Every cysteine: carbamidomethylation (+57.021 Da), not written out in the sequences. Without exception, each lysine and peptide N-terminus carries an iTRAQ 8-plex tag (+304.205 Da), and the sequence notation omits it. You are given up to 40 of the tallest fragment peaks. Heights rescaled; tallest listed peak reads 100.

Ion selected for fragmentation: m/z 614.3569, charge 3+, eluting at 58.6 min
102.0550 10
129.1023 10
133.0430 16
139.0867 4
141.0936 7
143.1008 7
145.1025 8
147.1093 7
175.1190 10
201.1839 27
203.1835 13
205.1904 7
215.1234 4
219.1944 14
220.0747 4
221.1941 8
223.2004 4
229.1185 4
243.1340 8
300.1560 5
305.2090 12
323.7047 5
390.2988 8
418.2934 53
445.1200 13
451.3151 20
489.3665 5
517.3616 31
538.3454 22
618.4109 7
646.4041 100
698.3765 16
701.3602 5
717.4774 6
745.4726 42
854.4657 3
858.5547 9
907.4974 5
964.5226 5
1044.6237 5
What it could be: {"LVEVLEGVCSK": "99%"}
Mods: only the fixed ones
Precursor error: -5.5 ppm
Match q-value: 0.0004
Source protein: Protein disulfide isomerase Creld1 (Creld1, Q4V7F2)
Matched peaks: b3 = 646.4041, b1 = 418.2934, b4 = 745.4726, b2 = 517.3616, y2 = 538.3454, y1 = 451.3151, C(cam) immonium = 133.0430, y3 = 698.3765, tag ion = 305.2090, E immonium = 102.0550, b5 = 858.5547, LE internal = 243.1340, a1 = 390.2988, a3 = 618.4109, a4 = 717.4774, b7 = 1044.6237, a2 = 489.3665, LEG internal = 300.1560, VE internal = 229.1185, y5 = 854.4657

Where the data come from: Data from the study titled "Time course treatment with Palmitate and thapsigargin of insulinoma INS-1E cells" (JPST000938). Derived from Rattus rattus. Protease for the digest: trypsin. Note that the data were acquired on LTQ Orbitrap Velos with HCD fragmentation.